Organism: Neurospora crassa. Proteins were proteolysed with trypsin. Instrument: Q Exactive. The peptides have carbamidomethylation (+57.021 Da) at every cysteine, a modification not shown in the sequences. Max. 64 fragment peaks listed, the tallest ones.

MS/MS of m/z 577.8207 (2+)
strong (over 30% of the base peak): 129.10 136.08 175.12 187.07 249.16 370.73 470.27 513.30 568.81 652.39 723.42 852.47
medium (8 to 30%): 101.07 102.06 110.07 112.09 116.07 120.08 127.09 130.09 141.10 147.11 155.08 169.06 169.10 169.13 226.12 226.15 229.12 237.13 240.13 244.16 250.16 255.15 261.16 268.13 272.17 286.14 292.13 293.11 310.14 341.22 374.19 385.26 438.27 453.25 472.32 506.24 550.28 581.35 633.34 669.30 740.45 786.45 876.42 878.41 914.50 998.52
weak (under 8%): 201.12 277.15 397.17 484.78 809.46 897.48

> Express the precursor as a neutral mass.
By the relation M = (m/z − 1.00728) × 2, M is 1153.627 Da.

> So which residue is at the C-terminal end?
Arginine, written R.

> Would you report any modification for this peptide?
None.

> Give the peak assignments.
175.12 (y1) | 272.17 (y2) | 385.26 (y3) | 740.45 (y7) | 370.73 (y7 2+) | 484.78 (y9 2+) | 513.30 (y10 2+) | 187.07 (b2) | 286.14 (b3) | 255.15 (y2-NH3) | 581.35 (y5-NH3) | 652.39 (y6-NH3) | 723.42 (y7-NH3) | 852.47 (y8-NH3) | 169.06 (b2-H2O) | 268.13 (b3-H2O) | 397.17 (b4-H2O) | 102.06 (a1) | 568.81 (parent-H2O 2+) | 112.09 (R-NH3 immonium)

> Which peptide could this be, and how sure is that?
EGVEAAGRLPR, probability 99%

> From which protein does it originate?
Saccharopine dehydrogenase [NAD(+), L-lysine-forming] (lys-4, Q7SFX6), residues 182 to 192.